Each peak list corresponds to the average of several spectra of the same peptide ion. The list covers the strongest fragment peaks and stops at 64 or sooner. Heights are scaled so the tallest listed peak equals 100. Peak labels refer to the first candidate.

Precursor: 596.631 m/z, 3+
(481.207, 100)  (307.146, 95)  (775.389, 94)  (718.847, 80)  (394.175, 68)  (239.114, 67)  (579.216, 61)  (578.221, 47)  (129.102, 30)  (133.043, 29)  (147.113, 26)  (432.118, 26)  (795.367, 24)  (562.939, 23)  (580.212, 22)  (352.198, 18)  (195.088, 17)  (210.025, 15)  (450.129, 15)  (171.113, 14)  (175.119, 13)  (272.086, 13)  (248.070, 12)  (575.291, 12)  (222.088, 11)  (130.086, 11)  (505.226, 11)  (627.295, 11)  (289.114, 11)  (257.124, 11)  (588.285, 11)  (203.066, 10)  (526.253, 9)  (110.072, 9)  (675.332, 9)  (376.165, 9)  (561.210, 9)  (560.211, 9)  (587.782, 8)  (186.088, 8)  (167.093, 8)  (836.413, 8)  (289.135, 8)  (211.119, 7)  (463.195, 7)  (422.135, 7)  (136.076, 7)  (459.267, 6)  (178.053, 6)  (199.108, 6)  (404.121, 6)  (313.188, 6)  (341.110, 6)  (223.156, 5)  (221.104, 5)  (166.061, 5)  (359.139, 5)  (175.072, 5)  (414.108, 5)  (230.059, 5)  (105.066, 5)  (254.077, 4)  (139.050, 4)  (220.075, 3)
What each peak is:
175.119 → y1 +R
459.267 → y4 +NVA
575.291 → y10++
675.332 → y12++ +AE
718.847 → y13++ +S
775.389 → y14++ +I
239.114 → b2 +TH
352.198 → b3 +I
221.104 → b2-H2O
211.119 → a2
257.124 → GQA internal
110.072 → imm H
136.076 → imm Y
Peptide matches: {"THISAEGQAYRDNVAR": "strong, 90%"}
Modifications: none
Theoretical neutral mass: 1786.8711 Da
Bonds covered: 6 of 15
Order not shown by the fragments: T1-H2, A5-E6, G7-D12, N13-A15

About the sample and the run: The specimen is from Escherichia coli. Fragmentation was done with HCD.